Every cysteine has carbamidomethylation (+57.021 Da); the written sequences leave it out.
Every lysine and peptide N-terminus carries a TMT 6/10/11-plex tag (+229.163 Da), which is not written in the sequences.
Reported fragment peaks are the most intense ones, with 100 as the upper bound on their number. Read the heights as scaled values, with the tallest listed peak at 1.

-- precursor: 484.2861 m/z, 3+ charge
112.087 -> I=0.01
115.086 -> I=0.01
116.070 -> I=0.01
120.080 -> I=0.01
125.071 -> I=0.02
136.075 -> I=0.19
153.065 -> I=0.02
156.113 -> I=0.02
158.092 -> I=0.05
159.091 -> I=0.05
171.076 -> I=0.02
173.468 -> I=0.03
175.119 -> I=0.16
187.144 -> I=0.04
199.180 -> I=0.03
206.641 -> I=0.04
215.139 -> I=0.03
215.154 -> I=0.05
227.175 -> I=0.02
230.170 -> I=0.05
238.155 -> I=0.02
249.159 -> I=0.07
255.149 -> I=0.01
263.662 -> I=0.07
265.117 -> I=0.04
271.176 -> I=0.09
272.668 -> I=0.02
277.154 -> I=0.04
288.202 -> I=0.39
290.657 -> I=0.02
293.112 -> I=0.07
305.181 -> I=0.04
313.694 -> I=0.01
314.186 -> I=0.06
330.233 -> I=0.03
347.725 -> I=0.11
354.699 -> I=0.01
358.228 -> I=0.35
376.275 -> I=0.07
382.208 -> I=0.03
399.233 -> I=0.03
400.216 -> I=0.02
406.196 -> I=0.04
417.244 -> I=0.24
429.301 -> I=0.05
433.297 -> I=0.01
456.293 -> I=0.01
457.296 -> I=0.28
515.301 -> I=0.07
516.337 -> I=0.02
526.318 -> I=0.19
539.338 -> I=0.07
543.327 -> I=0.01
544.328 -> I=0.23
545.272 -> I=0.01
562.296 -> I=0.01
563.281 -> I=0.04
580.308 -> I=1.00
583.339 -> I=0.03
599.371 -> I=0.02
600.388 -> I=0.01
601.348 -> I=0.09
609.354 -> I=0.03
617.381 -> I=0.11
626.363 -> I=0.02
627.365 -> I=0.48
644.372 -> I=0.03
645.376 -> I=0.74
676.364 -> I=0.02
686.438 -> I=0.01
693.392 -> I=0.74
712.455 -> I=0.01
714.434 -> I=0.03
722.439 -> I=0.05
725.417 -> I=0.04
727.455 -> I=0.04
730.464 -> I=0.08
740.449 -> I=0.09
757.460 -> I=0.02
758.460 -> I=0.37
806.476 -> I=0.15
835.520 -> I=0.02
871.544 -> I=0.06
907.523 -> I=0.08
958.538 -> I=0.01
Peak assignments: 175.119 -> y1, 288.202 -> y2, 417.244 -> y3, 580.308 -> y4, 290.657 -> y4++, 693.392 -> y5, 806.476 -> y6, 907.523 -> y7, 358.228 -> b1, 457.296 -> b2, 544.328 -> b3, 645.376 -> b4, 758.460 -> b5, 871.544 -> b6, 158.092 -> y1-NH3, 271.176 -> y2-NH3, 399.233 -> y3-H2O, 400.216 -> y3-NH3, 562.296 -> y4-H2O, 563.281 -> y4-NH3, 676.364 -> y5-NH3, 526.318 -> b3-H2O, 627.365 -> b4-H2O, 740.449 -> b5-H2O, 330.233 -> a1, 429.301 -> a2, 516.337 -> a3, 617.381 -> a4, 730.464 -> a5, 187.144 -> int(TL-CO), 199.180 -> int(LL-CO), 215.139 -> int(TL), 227.175 -> int(LL), 249.159 -> int(LY-CO), 265.117 -> int(YE-CO), 277.154 -> int(LY), 293.112 -> int(YE), 406.196 -> int(LYE), 112.087 -> immonium R-NH3, 136.075 -> immonium Y, 230.170 -> cleaved tag
Sequence: QVSTLLYELR [0.99]
Modified residues: only the fixed ones | Precursor mass error: -2.0 ppm | Intensity explained: 83% | Bonds covered: 9 of 9 | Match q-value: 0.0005 | Protein's organism: Chaetomium thermophilum | Residues whose order the peaks leave open: none

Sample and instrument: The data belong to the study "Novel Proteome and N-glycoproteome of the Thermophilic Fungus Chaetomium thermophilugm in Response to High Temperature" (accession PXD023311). The sample under study is from Thermochaetoides thermophila. Conditions of this sample: strain: CGMCC 3.17990; material: mycelium; medium: CCM medium; time: 3 days growth; temperature: 30, 50 and 55 °C mixed in one TMT set; fraction: 16. The proteins had been digested by trypsin. Measured on Q Exactive Plus (HCD).